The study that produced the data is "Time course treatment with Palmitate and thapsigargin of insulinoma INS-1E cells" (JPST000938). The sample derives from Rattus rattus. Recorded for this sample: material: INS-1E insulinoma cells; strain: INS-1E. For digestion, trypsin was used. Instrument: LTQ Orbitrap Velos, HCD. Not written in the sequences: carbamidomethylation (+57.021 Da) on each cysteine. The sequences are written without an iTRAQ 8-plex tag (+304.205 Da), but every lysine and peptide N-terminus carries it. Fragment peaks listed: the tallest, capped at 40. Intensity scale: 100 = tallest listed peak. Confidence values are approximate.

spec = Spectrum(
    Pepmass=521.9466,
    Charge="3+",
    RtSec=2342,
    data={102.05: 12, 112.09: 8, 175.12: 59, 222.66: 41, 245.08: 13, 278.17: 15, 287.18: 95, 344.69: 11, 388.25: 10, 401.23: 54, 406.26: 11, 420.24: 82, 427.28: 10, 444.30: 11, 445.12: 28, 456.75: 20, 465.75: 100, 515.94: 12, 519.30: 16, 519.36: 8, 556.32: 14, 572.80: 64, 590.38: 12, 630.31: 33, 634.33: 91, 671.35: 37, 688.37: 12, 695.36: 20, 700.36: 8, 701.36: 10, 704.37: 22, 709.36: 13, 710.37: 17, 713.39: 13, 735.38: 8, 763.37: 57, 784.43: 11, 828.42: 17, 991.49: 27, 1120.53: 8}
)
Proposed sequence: DVDELDEIRR
ID confidence: 99%
Modifications: only the fixed ones | Calculated monoisotopic mass: 1562.8207 Da | Protein match: WW domain binding protein 5 (Predicted), isoform CRA_a (Tceal9, A0A8I5ZNB4) | Position in protein: 73-82 | Measured neutral mass: 1562.818 Da
Ions assigned: y7++ at 465.75 | y4++ at 287.18 | b3+ at 634.33 | b1+ at 420.24 | y9++ at 572.80 | y1+ at 175.12 | b4+ at 763.37 | y6++ at 401.23 | y3++ at 222.66 | y5-NH3+ at 671.35 | b6+ at 991.49 | y7-H2O++ at 456.75 | b9++ at 695.36 | y4-H2O++ at 278.17 | y4-NH3+ at 556.32 | internal DE at 245.08 | imm(E) at 102.05 | p-H2O+++ at 515.94 | y5+ at 688.37 | y6-NH3+ at 784.43 | y5++ at 344.69 | y3-NH3+ at 427.28 | a4+ at 735.38 | imm(R-NH3) at 112.09 | b7+ at 1120.53